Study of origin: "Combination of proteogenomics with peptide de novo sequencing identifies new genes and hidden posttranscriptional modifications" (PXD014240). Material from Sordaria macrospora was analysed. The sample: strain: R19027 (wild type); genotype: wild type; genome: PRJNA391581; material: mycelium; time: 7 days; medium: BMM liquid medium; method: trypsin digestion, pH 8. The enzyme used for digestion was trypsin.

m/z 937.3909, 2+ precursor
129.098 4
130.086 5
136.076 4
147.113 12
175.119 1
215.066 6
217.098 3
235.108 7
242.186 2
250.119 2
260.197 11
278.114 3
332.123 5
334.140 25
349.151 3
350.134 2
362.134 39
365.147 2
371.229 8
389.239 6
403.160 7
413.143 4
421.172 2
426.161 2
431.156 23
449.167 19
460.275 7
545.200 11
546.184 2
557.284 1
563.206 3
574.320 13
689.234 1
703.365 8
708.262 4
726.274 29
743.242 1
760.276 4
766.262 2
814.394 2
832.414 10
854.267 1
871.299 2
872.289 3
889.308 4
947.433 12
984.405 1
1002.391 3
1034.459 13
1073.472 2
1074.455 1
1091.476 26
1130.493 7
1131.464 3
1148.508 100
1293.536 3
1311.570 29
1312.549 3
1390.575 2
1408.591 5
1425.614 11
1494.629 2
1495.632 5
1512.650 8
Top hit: (ac)-GDFSNYGGSDEENAEIK
Certainty: very high
Calculated monoisotopic mass: 1872.7650 Da; Mass error: +1.2 ppm; Explained intensity: 89%; Bond coverage: 14 of 16; Protein's organism: Sordaria macrospora; Neutral mass: 1872.767 Da
Annotated peaks: y11 1148.508 | b3 362.134 | y12 1311.570 | b6 726.274 | y10 1091.476 | a3 334.140 | b4-H2O 431.156 | b4 449.167 | y9 1034.459 | y5 574.320 | y8 947.433 | y1 147.113 | y2 260.197 | b5-H2O 545.200 | y13 1425.614 | y3-H2O 371.229 | y6 703.365 | y14 1512.650 | y4 460.275 | y11-H2O 1130.493 | int(FS) 235.108 | y3 389.239 | b2 215.066 | y1-NH3 130.086 | y13-NH3 1408.591 | int(DFS-H2O) 332.123 | y14-NH3 1495.632 | Imm-Y 136.076 | b6-H2O 708.262 | int(NY) 278.114 | int(FS-H2O) 217.098 | int(FSN) 349.151 | b5 563.206 | int(DFS) 350.134 | int(NY-CO) 250.119 | y10-H2O 1073.472 | b7-NH3 766.262 | int(SNY) 365.147 | b5-NH3 546.184 | y7-H2O 814.394 | y14-H2O 1494.629 | y2-H2O 242.186 | a4 421.172 | y10-NH3 1074.455